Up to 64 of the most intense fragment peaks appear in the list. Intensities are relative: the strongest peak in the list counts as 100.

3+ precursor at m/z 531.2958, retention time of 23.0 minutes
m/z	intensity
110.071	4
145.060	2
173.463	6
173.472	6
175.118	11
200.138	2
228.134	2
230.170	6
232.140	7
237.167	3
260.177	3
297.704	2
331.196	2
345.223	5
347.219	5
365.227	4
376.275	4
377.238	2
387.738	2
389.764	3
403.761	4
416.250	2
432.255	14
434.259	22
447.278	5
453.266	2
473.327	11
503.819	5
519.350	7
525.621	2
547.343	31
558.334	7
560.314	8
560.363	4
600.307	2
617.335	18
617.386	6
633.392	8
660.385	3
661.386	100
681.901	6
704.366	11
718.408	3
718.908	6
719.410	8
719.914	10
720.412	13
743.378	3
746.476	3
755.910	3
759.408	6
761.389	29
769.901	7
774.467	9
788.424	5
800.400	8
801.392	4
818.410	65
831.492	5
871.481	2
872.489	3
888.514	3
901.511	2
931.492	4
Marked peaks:
int(GS) 145.06
y1 175.12
int(IN-CO) 200.14
int(IN) 228.13
cleaved tag 230.17
y3 345.22
b1 377.24
b2-H2O 416.25
y4 432.26
b2 434.26
a3 519.35
prec-NH3^3 525.62
b3 547.34
y5 560.31
y6-NH3 600.31
y6 617.34
a4 633.39
b4 661.39
y7 704.37
y8-H2O 743.38
a5 746.48
y8 761.39
b5 774.47
y9-H2O 800.40
y9 818.41
b6 831.49
b7-NH3 871.48
b7 888.51
y10 931.49
Matches:
  (+229.16)-FGINIGGSGQSAVR | 99%
Modified residues: a TMT 6/10/11-plex tag on the N-terminus | Molecular formula: C66[13C]4H115N20[15N]O21 | Monoisotopic mass: 1590.8681 Da | Intensity explained: 69% | Protein: 4-aminobutyrate aminotransferase (CTHT_0025770, G0S677) | Observed mass: 1590.866 Da | Order not shown by the fragments: A12-V13

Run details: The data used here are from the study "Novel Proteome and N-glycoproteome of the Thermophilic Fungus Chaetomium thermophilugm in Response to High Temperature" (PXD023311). This sample is of Thermochaetoides thermophila origin. Sample details: strain: CGMCC 3.17990; material: mycelium; medium: CCM medium; time: 3 days growth; temperature: 30, 50 and 55 °C mixed in one TMT set; fraction: 16. The digest was prepared with trypsin. Instrument = Q Exactive Plus; fragmentation = HCD.